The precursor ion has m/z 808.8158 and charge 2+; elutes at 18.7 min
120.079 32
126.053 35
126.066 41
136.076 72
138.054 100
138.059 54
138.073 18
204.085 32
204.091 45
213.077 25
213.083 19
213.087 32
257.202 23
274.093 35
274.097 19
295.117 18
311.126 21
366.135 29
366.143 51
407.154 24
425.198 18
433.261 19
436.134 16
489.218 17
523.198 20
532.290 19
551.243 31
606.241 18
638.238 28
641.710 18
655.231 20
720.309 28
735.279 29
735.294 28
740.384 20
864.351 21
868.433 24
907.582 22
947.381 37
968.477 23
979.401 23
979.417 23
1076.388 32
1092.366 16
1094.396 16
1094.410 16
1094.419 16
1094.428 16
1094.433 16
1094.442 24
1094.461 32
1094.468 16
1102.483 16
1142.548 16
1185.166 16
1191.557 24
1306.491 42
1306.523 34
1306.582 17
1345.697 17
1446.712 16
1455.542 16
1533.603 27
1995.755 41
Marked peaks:
m/z 136.076: Y immonium
m/z 1306.523: b11+
m/z 213.087: b2+
m/z 120.079: F immonium
m/z 735.294: b12++
m/z 720.309: b6+
m/z 638.238: y5+
m/z 979.401: b8+
m/z 311.126: y2+
m/z 523.198: y4+
m/z 1094.428: b9+
Peptide candidates:
1. DPFEKCMQDPDYE	secure, 99%
Mods: none | Elemental formula: C69H97N15O26S2 | Calculated mass: 1615.6171 Da | Mass error: -0.0 ppm | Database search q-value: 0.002 | Protein match: L-amino-acid oxidase (IL4I1, Q96RQ9) | Measured neutral mass: 1615.617 Da

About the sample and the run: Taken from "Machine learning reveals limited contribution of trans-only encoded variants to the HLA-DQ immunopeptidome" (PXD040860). The analysed material came from Homo sapiens. Experimental condition: run type: fraction series; strain: IHW09004; material: HLA-homozygous B lymphoblastoid cells; medium: RPMI with 15% fetal bovine serum and sodium pyruvate; extract: HLA-DQ-bound peptides (SPVL3 antibody affinity eluate); fraction: RP-HPLC fraction 20. These are peptides measured without any protease digest. Mass spectrometer: TripleTOF 5600.